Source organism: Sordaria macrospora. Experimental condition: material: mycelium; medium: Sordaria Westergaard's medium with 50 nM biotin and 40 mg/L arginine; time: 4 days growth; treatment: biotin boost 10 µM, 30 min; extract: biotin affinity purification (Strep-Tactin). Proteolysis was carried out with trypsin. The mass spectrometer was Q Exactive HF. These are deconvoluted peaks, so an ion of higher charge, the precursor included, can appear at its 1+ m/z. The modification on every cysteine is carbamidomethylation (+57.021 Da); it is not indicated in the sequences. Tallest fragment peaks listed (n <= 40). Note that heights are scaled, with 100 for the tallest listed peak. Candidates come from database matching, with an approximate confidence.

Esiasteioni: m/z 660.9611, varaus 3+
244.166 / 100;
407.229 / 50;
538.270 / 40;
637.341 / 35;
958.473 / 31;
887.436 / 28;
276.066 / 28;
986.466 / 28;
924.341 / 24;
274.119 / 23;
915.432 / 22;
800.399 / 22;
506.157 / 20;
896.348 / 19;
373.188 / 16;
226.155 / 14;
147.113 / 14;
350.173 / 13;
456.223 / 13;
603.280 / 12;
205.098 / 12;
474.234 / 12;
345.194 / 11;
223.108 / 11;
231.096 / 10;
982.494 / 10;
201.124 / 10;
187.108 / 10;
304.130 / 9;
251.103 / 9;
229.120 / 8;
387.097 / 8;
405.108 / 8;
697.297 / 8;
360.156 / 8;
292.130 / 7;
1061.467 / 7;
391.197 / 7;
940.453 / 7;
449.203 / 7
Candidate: FGSVTECDVAS[Formyl]YVMYPK - 75%; or FGSVT[Formyl]ECDVASYVMYPK - 5%
Same sequence; the site is what is uncertain.
Measured neutral mass: 1979.861 Da
What each peak is (best match):
m/z 147.113: y1+
m/z 187.108: internal SV
m/z 201.124: internal VT
m/z 205.098: b2+
m/z 226.155: y2-H2O+
m/z 231.096: internal TE
m/z 244.166: y2+
m/z 274.119: b3-H2O+
m/z 276.066: internal CD
m/z 292.130: b3+
m/z 373.188: b4-H2O+
m/z 387.097: internal ECD-H2O
m/z 391.197: b4+
m/z 405.108: internal ECD
m/z 407.229: y3+
m/z 449.203: internal VAS[Formyl]Y
m/z 474.234: b5-H2O+
m/z 506.157: internal TECD
m/z 538.270: y4+
m/z 603.280: b6-H2O+
m/z 637.341: y5+
m/z 800.399: y6+
m/z 896.348: b8+
m/z 915.432: y7+
m/z 986.466: y8+